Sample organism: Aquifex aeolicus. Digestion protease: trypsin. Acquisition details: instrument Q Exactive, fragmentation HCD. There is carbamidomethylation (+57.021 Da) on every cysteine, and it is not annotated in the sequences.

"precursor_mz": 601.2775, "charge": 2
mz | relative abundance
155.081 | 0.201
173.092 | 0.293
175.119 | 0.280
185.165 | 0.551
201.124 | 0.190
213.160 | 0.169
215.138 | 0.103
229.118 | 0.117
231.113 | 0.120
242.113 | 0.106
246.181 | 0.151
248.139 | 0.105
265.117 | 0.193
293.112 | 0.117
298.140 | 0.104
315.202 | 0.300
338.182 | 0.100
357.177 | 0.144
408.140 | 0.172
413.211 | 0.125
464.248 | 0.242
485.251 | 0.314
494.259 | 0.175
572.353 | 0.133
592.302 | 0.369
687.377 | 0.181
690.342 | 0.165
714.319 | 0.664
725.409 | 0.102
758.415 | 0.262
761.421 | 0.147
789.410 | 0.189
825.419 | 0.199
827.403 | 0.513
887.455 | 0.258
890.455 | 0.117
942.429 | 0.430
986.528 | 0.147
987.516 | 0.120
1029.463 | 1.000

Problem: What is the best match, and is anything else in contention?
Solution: ATSDLNDFYR
Estimated confidence: secure, 99%
Close rivals: -

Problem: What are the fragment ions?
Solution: 1029.463 = y8 | 714.319 = y5 | 827.403 = y6 | 942.429 = y7 | 485.251 = y3 | 173.092 = b2 | 175.119 = y1 | 155.081 = b2-18 | 201.124 = int DL-28 | 229.118 = int DL | 242.113 = b3-18 | 338.182 = y2

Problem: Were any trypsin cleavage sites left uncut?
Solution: No missed sites.